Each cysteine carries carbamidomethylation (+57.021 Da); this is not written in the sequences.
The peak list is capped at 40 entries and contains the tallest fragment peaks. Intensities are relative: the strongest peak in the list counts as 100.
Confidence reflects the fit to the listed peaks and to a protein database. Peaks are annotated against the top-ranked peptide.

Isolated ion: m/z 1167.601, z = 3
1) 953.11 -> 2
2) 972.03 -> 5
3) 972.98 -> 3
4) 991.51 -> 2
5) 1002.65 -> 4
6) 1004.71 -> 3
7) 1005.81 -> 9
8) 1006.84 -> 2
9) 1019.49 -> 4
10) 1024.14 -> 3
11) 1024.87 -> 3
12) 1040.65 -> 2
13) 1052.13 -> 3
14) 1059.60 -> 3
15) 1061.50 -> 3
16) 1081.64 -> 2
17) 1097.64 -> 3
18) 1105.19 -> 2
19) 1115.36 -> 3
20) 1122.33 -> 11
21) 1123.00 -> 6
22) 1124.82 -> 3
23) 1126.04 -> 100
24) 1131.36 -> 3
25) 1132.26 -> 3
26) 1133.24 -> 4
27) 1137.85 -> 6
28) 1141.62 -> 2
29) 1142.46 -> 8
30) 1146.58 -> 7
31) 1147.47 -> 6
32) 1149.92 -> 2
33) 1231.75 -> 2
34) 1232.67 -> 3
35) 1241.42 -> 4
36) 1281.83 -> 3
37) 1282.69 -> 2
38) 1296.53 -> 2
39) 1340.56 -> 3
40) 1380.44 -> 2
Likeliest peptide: unknown

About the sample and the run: The proteins were cleaved with trypsin. Precursors were fragmented using CID. Fragments were measured at unit resolution, so match them within 0.5 m/z.